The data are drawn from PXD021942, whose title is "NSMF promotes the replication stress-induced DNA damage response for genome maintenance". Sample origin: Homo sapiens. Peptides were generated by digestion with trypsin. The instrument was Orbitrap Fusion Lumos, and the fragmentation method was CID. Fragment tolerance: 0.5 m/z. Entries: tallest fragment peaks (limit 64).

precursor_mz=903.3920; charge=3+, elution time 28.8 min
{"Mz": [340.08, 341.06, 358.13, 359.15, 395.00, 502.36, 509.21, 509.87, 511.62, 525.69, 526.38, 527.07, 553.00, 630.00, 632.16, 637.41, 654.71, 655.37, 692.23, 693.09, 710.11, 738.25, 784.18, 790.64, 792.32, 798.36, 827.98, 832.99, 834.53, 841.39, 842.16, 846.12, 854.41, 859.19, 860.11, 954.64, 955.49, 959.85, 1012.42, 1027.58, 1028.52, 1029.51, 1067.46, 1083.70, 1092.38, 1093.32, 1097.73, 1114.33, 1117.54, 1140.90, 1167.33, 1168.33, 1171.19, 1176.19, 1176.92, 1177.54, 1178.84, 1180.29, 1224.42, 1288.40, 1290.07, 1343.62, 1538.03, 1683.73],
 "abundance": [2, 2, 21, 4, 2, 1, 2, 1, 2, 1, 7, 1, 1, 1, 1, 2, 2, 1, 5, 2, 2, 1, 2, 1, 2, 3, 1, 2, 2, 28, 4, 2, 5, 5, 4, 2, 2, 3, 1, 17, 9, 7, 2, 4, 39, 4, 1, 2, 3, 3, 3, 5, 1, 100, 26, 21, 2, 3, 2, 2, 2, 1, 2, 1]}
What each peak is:
mz,ion
526.38,y5+
1027.58,y9+
792.32,b8+
841.39,b17++
954.64,b19++ +PE
1092.38,b21++ +M[Oxidation]Q
1140.90,b22++ +P
637.41,y6-NH3+
358.13,y3+ or b4+
1176.19,y22++ or b23++
1028.52,y9+ isotope
Peptide matches:
1. NGADHLLADAYSGHDGSPEM[Oxidation]QPAPQN (secure, 99%)
Elemental formula: C112H166N34O43S
Explained intensity: 58%
Backbone bonds with an ion: 5 of 25
Protein match: NMDA receptor synaptonuclear signaling and neuronal migration factor (NSMF, Q6X4W1)
Organism: Homo sapiens
Specificity: one end was not made by the enzyme
Stretches of unproven order: N1-A8, D9-S17, P18-E19, M20-Q21, A23-N26